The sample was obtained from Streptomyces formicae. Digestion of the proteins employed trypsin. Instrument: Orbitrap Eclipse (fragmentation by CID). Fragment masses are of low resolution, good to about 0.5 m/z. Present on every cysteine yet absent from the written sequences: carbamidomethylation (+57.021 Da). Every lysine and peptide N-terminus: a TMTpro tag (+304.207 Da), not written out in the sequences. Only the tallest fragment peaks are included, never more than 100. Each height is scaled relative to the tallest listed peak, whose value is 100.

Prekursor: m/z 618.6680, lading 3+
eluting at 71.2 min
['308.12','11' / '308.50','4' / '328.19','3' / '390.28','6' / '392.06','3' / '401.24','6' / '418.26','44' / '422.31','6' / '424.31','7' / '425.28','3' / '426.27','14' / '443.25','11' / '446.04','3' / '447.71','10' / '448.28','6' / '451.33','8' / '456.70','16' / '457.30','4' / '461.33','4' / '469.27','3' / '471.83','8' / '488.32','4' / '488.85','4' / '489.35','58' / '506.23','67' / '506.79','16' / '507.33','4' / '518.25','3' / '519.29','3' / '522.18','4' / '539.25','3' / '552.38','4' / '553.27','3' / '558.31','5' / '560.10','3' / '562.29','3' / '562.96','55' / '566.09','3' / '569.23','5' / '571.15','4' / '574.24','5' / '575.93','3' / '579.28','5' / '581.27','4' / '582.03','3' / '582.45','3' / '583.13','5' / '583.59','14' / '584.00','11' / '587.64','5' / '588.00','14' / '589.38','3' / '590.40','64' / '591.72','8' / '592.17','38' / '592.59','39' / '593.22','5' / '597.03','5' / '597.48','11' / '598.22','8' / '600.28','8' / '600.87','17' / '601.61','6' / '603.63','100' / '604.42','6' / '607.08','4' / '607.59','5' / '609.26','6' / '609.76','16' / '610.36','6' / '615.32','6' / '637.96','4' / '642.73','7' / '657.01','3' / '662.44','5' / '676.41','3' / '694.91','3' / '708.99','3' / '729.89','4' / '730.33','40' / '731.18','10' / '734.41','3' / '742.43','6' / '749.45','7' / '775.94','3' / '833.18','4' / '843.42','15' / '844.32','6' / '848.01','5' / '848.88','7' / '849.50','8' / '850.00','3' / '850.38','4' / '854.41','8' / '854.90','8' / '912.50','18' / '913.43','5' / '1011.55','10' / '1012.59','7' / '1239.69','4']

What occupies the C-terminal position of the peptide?
Glutamine (Q).

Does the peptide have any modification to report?
Nope.

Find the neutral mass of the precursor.
M = (m/z − 1.00728) × 3 = 1852.982 Da.

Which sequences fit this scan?
LTETYVLDPTNRQ
Assignment confidence: 99%

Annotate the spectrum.
308.12,y5++
390.28,a1+
418.26,b1+
422.31,y7++
456.70,b5++
471.83,y8++
506.23,b6++
518.25,y4+
519.29,b2+
562.96,b7++
603.63,y10++
615.32,y5+
730.33,y6+
731.18,y6+ 13C
749.45,b4+
843.42,y7+
844.32,y7+ 13C
854.90,b12++
912.50,b5+
913.43,b5+ 13C
1011.55,b6+
1012.59,b6+ 13C
1239.69,b8+

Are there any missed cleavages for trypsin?
Uncut after R12; total 1.

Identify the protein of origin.
CobN component of cobalt chelatase involved in B12 biosynthesis (KY5_6081c, A0A291QHA5), residues 1202 to 1214.